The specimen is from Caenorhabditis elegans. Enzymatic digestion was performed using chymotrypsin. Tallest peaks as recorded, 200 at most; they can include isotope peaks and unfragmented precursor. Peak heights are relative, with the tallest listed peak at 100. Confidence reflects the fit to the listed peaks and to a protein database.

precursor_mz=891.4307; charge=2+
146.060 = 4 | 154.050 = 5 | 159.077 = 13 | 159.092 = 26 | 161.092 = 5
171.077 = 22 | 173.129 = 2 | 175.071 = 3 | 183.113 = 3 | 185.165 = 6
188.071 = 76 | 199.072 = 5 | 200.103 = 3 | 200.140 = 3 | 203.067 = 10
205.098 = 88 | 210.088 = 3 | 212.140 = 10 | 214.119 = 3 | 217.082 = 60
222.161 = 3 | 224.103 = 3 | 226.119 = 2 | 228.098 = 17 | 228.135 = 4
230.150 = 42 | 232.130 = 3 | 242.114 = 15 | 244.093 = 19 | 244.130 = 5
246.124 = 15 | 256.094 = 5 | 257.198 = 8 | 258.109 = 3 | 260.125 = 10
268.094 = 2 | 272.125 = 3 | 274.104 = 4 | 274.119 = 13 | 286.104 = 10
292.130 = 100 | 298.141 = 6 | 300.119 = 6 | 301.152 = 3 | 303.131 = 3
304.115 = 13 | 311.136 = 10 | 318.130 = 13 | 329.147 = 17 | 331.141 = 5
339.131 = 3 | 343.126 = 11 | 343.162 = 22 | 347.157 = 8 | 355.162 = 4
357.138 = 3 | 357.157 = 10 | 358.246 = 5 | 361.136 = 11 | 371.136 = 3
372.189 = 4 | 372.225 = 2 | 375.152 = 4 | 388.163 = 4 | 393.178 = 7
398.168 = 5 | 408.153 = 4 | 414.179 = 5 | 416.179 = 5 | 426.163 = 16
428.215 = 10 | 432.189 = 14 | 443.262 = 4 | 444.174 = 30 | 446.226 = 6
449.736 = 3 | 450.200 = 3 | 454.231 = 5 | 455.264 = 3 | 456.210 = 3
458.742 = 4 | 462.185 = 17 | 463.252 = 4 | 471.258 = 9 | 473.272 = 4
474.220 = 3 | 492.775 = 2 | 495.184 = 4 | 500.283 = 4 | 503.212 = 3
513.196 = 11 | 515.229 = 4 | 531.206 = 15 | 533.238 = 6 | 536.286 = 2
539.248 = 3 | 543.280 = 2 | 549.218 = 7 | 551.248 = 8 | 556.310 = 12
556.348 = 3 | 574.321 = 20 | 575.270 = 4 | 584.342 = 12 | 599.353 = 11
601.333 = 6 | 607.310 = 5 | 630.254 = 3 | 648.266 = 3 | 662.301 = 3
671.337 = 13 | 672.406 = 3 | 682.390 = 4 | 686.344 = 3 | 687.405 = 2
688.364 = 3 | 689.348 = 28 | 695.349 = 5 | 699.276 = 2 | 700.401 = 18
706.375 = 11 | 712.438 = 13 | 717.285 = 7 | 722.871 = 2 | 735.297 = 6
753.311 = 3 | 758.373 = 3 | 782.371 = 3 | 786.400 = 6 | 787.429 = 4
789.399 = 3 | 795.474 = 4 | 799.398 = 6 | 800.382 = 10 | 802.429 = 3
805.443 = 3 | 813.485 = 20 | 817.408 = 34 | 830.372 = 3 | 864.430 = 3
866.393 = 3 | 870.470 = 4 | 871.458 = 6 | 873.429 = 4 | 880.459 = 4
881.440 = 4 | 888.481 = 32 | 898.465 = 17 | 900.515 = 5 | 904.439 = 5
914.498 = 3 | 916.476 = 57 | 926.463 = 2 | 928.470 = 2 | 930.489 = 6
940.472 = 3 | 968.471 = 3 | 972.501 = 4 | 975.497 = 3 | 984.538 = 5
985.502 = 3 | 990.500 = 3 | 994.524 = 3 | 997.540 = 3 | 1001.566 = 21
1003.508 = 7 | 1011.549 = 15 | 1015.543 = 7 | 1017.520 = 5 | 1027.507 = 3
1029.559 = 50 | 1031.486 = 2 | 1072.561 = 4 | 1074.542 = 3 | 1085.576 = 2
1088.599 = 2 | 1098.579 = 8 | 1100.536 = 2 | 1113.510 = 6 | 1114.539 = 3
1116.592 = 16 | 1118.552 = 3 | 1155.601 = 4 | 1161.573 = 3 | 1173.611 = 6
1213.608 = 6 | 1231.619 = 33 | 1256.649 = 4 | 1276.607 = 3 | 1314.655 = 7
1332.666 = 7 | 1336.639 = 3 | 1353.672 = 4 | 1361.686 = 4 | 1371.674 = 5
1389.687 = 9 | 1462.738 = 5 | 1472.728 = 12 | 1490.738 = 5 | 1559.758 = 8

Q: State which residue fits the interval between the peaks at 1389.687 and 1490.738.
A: Delta = 101.051; match: threonine (T) (residue mass 101.048).

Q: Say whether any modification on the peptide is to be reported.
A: No, none to report.

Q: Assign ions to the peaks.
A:
- 205.098: y1 +W
- 292.130: y2 +S
- 393.178: y3 +T
- 450.200: y4 +G
- 551.248: y5 +T
- 753.311: y7 +SD
- 866.393: y8 +I
- 1336.639: y12
- 217.082: b2 +SE
- 318.130: b3 +T
- 446.226: b4 +K
- 574.321: b5 +K
- 689.348: b6 +D
- 817.408: b7 +Q
- 916.476: b8 +V
- 458.742: b8 2+
- 1029.559: b9 +I
- 1116.592: b10 +S
- 1231.619: b11 +D
- 1332.666: b12 +T
- 1389.687: b13 +G
- 695.349: b13 2+
- 1490.738: b14 +T
- 274.119: y2-H2O
- 432.189: y4-H2O
- 533.238: y5-H2O
- 648.266: y6-H2O
- 735.297: y7-H2O
- 199.072: b2-H2O
- 300.119: b3-H2O
- 428.215: b4-H2O
- 556.310: b5-H2O
- 671.337: b6-H2O
- 799.398: b7-H2O
- 800.382: b7-NH3
- 898.465: b8-H2O
- 449.736: b8-H2O 2+
- 1011.549: b9-H2O
- 1098.579: b10-H2O
- 1213.608: b11-H2O
- 607.310: b11-H2O 2+
- 1314.655: b12-H2O
- 1371.674: b13-H2O
- 686.344: b13-H2O 2+
- 1472.728: b14-H2O
- 1559.758: b15-H2O
- 888.481: a8
- 1001.566: a9
- 1088.599: a10
- 1361.686: a13
- 1462.738: a14
- 159.077: internal-TG
- 175.071: internal-SD-CO
- 200.140: internal-QV-CO
- 203.067: internal-SD
- 212.140: internal-TK-H2O
- 228.135: internal-QV
- 230.150: internal-TK
- 242.114: internal-TGT-H2O
- 244.093: internal-DQ
- 244.130: internal-KD
- 256.094: internal-DTG-H2O
- 257.198: internal-KK
- 260.125: internal-TGT
- 274.104: internal-DTG
- 286.104: internal-SDT-H2O
- 304.115: internal-SDT
- 343.162: internal-DQV
- 347.157: internal-TGTS
- 358.246: internal-TKK
- 361.136: internal-SDTG
- 372.189: internal-KDQ
- 372.225: internal-KKD
- 375.152: internal-DTGT
- 471.258: internal-KDQV
- 473.272: internal-TKKD
- 500.283: internal-KKDQ
- 159.092: Imm-W

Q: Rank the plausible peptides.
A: SETKKDQVISDTGTSW (99%)

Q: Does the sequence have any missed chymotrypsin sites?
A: Missed cleavages: none.

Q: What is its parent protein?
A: Aspartic protease 1 (asp-1, G5EEI4), residues 268 to 283.